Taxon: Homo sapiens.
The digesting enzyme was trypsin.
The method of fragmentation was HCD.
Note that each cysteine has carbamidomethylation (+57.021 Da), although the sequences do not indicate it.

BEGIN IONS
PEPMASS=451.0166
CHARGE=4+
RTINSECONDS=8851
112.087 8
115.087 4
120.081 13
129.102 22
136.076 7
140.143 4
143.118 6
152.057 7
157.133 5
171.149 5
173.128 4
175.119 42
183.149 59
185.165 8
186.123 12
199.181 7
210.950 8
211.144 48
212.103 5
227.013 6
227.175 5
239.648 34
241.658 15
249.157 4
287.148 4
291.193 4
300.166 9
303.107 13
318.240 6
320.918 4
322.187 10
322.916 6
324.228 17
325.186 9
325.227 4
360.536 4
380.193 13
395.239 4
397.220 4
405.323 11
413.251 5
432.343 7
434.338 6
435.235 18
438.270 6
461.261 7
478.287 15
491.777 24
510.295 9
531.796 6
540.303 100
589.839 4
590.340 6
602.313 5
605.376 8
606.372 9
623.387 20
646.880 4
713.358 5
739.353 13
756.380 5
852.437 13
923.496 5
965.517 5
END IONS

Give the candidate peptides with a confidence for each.
GKNPLLVPLLYDFRR
Estimated probability: 99%

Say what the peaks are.
  112.087 imm(R-NH3)
  120.081 imm(F)
  136.076 imm(Y)
  175.119 y1+
  183.149 int PL-CO
  186.123 b2+
  199.181 int LL-CO
  211.144 int PL
  212.103 int NP
  227.175 int LL
  239.648 y3++
  300.166 b3+
  324.228 int PLL
  325.186 int NPL
  360.536 y8+++
  380.193 b4-NH3+
  397.220 b4+
  435.235 y6++
  438.270 int NPLL
  461.261 y3-NH3+
  478.287 y3+
  491.777 y7++
  540.303 y8++
  589.839 y9++
  605.376 b6-H2O+
  623.387 b6+
  739.353 y5-NH3+
  756.380 y5+
  852.437 y6-NH3+
  965.517 y7-NH3+

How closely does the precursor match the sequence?
Error in ppm: -2.1 (calculated m/z 451.0175).

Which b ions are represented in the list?
b2, b3, b4 and b6.